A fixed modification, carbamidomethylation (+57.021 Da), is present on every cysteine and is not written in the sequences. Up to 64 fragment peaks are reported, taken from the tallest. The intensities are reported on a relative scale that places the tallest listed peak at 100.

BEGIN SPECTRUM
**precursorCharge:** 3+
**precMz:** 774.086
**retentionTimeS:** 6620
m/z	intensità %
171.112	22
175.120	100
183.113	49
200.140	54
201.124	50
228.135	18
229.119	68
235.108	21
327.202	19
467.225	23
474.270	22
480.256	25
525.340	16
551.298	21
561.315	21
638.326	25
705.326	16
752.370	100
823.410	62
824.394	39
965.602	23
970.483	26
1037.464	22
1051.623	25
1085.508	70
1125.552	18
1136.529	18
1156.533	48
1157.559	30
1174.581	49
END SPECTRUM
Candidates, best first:
  IDPTKVVQIGIADFANSAAYAR (0.99)
Elemental formula: C104H166N28O32 | Theoretical neutral mass: 2319.2223 Da | Explained intensity: 70% | Cleavages seen: 11 of 21 | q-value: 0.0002 | Neutral mass: 2319.236 Da | Residues whose order the peaks leave open: I1-D2, P3-G10, A19-A21
What each peak is: 171.112 int. IG; 175.120 y1; 200.140 int. VQ-CO; 201.124 a2; 228.135 int. VQ; 229.119 b2; 235.108 int. AY; 327.202 int. PTK; 480.256 y4; 525.340 int. PTKVV; 551.298 y5; 638.326 y6; 752.370 y7; 823.410 y8; 970.483 y9; 1051.623 b10; 1085.508 y10; 1156.533 y11

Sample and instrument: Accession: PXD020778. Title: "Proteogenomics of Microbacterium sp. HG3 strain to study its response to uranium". Derived from Microbacterium sp. Recorded for this sample: strain: HG3. Peptides were produced with trypsin as the protease. Acquisition instrument: Q Exactive HF.